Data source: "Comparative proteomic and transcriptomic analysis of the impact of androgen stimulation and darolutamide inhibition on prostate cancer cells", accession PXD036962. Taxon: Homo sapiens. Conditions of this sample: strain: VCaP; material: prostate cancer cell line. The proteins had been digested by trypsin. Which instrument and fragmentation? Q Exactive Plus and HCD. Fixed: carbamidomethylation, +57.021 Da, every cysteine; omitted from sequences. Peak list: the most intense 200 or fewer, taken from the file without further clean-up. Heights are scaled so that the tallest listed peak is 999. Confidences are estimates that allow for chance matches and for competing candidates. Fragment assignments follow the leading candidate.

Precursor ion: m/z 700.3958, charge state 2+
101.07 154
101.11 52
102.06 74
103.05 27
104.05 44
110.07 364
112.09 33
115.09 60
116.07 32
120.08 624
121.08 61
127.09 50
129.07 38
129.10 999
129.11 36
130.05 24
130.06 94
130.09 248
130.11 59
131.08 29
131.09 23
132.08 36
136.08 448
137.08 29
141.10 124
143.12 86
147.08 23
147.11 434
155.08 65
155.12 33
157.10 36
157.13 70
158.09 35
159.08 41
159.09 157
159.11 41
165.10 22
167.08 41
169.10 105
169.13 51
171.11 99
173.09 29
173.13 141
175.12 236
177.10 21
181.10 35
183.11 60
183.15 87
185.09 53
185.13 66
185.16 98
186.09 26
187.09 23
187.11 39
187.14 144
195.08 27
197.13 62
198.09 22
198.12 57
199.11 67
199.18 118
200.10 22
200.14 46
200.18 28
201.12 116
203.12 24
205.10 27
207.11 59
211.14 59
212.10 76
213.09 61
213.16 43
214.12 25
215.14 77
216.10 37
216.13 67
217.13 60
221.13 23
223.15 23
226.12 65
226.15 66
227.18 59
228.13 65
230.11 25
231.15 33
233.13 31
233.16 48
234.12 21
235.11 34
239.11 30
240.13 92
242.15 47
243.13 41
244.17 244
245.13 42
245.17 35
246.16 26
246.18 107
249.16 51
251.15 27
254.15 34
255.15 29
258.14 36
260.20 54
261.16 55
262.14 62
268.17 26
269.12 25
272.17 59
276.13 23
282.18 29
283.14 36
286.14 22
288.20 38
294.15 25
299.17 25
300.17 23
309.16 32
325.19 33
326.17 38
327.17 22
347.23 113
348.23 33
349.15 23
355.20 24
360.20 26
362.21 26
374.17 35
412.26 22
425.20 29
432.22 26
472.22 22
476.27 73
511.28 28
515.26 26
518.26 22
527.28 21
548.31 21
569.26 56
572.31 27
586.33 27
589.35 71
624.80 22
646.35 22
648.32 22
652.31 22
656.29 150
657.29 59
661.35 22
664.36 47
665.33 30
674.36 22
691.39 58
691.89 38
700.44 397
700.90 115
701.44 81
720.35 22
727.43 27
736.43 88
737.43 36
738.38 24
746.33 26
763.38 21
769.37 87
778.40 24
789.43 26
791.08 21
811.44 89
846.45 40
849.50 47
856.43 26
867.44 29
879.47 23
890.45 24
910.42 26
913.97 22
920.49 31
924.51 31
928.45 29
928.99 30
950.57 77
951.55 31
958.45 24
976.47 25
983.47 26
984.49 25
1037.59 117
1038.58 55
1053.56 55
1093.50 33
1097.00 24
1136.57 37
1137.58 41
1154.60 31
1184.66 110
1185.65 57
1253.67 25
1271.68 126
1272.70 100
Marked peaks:
- y1 +K, 147.11
- y2 +V, 246.18
- y3 +T, 347.23
- y4 +E, 476.27
- y5 +L, 589.35
- y6 +F, 736.43
- y7 +L, 849.50
- y8 +T, 950.57
- y9 +S, 1037.59
- y10 +F, 1184.66
- y11 +S, 1271.68
- b2 +KS, 216.13
- b6, 664.36
- b7 +F, 811.44
- b8 +L, 924.51
- b9 +E, 1053.56
- b9²⁺, 527.28
- b10 +T, 1154.60
- b11 +V, 1253.67
- y1-H2O, 129.10
- y1-NH3, 130.09
- y6-NH3²⁺, 360.20
- b2-H2O, 198.12
- b2-NH3, 199.11
- b4-H2O, 432.22
- b6-H2O, 646.35
- b10-NH3, 1137.58
- a1, 101.11
- precursor-H2O²⁺, 691.39
- internal-TLF, 362.21
- Imm-E, 102.06
- Imm-F, 120.08
- Imm-F iso1, 121.08
- y1-NH3 iso1, 131.09
- y3 iso1, 348.23
- precursor-H2O²⁺ iso1, 691.89
- y6 iso1, 737.43
Sequences that fit:
1. KSFSTLFLETVK 99%
PTMs: none
Precursor mass error: +0.8 ppm
Share of listed intensity explained: 33%
Bond coverage: 11 of 11
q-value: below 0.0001
Protein match: Centromere protein C (CENPC, Q03188)
Taxon: Homo sapiens
Neutral mass: 1398.777 Da